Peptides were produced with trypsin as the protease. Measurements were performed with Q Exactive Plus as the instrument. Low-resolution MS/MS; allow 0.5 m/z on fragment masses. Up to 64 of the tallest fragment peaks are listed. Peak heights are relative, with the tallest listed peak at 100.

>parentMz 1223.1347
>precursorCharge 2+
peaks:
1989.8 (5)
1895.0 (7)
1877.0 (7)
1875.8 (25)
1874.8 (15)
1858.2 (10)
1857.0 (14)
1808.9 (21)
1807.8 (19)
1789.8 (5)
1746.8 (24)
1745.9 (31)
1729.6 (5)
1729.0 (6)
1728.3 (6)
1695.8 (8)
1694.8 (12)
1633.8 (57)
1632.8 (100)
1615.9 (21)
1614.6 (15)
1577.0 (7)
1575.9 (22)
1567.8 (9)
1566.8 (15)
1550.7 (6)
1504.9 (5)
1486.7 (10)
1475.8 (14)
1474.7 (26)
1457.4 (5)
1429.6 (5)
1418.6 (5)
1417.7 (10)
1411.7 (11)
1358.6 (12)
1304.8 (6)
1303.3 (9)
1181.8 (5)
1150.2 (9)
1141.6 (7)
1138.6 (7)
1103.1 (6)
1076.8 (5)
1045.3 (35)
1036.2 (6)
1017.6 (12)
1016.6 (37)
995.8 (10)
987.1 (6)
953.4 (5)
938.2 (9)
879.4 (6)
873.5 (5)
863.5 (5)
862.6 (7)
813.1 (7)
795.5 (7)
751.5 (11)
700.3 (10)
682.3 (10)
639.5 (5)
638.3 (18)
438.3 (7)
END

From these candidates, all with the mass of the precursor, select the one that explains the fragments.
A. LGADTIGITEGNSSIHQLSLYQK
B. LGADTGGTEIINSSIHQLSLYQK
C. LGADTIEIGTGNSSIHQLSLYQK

C, which is LGADTIEIGTGNSSIHQLSLYQK. Matching the b and y ions to the spectrum gives 19 for A, 16 for B and 25 for C.

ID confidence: 99%
Fragment matches: y3 (438.3), y5 (638.3), y6 (751.5), y7 (879.4), y8 (1016.6), y12 (1417.7), y13 (1474.7), y14 (1575.9), y15 (1632.8), y16 (1745.9), y16²⁺ (873.5), y17 (1874.8), y17²⁺ (938.2), y19²⁺ (1045.3), b7 (700.3), b15 (1429.6), b16 (1566.8), b17 (1694.8), b18 (1807.8), b19 (1895.0), b22²⁺ (1150.2), y7-NH3 (862.6), y15-NH3 (1615.9), y16-NH3 (1729.0), y17-H2O (1857.0), y19-H2O²⁺ (1036.2), b7-H2O (682.3), b8-H2O (795.5), b10-H2O (953.4), b15-H2O (1411.7), b18-H2O (1789.8), y5 13C (639.5), y7-NH3 13C (863.5), y8 13C (1017.6), y12 13C (1418.6), y13 13C (1475.8), b16 13C (1567.8), y14 13C (1577.0), y15 13C (1633.8), b17 13C (1695.8), y16 13C (1746.8), b18 13C (1808.9), y17-H2O 13C (1858.2)